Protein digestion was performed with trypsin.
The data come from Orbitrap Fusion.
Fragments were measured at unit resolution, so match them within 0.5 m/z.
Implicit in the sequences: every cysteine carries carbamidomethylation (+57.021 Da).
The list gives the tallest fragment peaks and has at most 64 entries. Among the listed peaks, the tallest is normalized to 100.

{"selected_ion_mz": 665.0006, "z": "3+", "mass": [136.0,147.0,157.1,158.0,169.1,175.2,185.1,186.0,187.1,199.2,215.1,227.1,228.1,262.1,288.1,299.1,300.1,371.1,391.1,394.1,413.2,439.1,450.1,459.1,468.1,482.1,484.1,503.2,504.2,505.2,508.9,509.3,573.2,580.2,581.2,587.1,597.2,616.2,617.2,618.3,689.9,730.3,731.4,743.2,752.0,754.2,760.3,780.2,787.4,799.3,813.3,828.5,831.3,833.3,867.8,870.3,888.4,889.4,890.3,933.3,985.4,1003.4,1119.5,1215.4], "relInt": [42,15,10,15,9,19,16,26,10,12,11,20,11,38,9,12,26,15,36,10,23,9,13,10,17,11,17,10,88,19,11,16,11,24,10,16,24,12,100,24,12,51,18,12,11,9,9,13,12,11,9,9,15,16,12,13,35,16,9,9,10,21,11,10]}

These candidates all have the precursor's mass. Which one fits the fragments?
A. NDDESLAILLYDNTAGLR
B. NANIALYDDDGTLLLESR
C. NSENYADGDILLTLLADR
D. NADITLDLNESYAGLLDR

Candidate B.

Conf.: 0.99
Labelled peaks: 136.0 (Y immonium); 157.1 (y1-18); 158.0 (a2 or y1-17); 175.2 (y1); 186.0 (b2); 262.1 (y2); 300.1 (b3); 391.1 (y3); 413.2 (b4); 484.1 (b5); 504.2 (y4); 505.2 (y4 isotope); 580.2 (b6-17); 581.2 (b6-17 isotope); 597.2 (b6); 617.2 (y5); 618.3 (y5 isotope); 689.9 (y12-18(2+)); 730.3 (y6); 731.4 (y6 isotope); 760.3 (b7); 831.3 (y7); 888.4 (y8); 889.4 (y8 isotope); 985.4 (y9-18); 1003.4 (y9)